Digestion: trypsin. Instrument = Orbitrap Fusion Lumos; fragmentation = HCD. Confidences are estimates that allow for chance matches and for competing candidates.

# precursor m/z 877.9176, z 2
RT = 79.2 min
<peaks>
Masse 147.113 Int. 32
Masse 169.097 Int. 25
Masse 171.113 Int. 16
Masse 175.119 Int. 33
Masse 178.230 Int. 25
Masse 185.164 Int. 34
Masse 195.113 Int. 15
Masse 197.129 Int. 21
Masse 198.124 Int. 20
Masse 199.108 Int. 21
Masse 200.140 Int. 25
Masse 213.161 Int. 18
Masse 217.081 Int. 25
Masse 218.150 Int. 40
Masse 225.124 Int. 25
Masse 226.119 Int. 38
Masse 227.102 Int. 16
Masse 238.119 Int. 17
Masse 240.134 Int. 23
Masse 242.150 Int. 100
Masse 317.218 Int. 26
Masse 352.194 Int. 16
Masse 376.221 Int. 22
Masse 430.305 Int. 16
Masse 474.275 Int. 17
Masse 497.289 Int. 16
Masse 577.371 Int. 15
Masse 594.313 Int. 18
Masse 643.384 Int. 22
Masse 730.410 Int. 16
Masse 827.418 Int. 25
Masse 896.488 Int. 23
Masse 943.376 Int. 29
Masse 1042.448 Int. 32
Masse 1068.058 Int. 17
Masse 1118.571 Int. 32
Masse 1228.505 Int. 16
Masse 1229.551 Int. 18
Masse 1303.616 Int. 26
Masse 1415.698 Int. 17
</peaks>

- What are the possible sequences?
  LQLDS(ph)PEDAEFIVAK, confident, 99%

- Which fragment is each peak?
  147.113 y1 | 200.140 y2-H2O | 218.150 y2 | 225.124 b2-NH3 | 242.150 b2 | 317.218 y3 | 430.305 y4 | 577.371 y5 | 1118.571 y10 | 1415.698 y13-H3PO4

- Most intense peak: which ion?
  The ion b2 gives the peak at m/z 242.150; it corresponds to the first 2 residues (LQ), charge 1+.

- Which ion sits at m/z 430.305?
  At m/z 430.305: y4, corresponding to the last 4 residues (IVAK), charge 1+.